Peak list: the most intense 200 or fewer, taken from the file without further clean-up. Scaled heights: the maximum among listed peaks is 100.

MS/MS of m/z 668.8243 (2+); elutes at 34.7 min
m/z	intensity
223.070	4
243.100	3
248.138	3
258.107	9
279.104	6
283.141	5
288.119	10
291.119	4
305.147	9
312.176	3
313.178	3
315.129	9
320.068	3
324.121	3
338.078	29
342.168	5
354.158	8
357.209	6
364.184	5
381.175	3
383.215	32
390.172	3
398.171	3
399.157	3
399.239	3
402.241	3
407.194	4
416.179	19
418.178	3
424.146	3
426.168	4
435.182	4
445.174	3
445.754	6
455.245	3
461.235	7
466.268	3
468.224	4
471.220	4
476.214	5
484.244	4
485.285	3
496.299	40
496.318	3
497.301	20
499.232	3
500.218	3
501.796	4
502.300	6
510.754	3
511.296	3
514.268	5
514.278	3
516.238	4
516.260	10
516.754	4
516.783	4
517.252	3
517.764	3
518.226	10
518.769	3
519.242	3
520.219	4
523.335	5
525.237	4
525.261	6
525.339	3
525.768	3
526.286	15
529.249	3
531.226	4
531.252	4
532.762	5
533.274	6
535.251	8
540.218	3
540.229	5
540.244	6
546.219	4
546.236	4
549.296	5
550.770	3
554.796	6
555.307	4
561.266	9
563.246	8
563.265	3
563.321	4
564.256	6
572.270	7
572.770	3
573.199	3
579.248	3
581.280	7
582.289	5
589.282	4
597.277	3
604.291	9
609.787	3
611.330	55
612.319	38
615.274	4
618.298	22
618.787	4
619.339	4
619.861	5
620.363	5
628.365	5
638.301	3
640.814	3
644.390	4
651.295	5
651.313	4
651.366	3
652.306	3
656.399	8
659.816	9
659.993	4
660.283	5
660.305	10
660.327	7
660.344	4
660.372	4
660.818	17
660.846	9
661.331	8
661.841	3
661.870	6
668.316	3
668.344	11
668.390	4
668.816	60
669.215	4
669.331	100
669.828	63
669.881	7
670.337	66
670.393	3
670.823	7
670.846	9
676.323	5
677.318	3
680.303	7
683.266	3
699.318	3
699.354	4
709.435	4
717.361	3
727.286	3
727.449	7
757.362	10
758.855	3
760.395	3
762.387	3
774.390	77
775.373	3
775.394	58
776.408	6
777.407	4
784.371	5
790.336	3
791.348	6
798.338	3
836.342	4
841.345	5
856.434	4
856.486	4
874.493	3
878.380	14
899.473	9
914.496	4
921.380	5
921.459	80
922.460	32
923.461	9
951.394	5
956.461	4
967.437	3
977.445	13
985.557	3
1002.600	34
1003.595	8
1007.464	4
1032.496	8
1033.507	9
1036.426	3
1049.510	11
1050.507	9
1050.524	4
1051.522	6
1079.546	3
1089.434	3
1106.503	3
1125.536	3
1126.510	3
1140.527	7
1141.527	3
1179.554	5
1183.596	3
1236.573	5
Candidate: TGEQFYDIAHR
Probability correct: 99%
Formula: C59H85N17O19; Calculated mass: 1335.6208 Da; Share of listed intensity explained: 39%; Bonds covered: 8 of 10; Observed mass: 1335.634 Da
Peak assignments: 312.176 [y_2+], 383.215 [y_3+], 496.299 [y_4+], 611.330 [y_5+], 774.390 [y_6+], 921.459 [y_7+], 461.235 [y_7++], 1049.510 [y_8+], 525.261 [y_8++], 618.298 [y_10++], 288.119 [b_3+], 416.179 [b_4+], 563.246 [b_5+], 841.345 [b_7+], 757.362 [y_6-NH3+], 1032.496 [y_8-NH3+], 516.260 [y_8-H2O++], 516.754 [y_8-NH3++], 581.280 [y_9-NH3++], 609.787 [y_10-NH3++], 398.171 [b_4-H2O+], 399.157 [b_4-NH3+], 546.219 [b_5-NH3+], 1007.464 [b_9-H2O+], 535.251 [a_5+], 659.816 [precursor-H2O++], 660.305 [precursor-NH3++], 668.816 [precursor++], 258.107 [int EQ], 315.129 [int GEQ], 426.168 [int FYD], 497.301 [y_4+ iso1], 517.252 [y_8-NH3++ iso1], 775.394 [y_6+ iso1], 922.460 [y_7+ iso1], 923.461 [y_7+ iso2], 1033.507 [y_8-NH3+ iso1], 1050.507 [y_8+ iso1]

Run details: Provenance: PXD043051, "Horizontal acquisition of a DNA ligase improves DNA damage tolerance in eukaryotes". The sample derives from Adineta vaga. Recorded for this sample: material: whole animal soluble protein extract. The protease here was trypsin. Analysis was carried out on timsTOF Pro.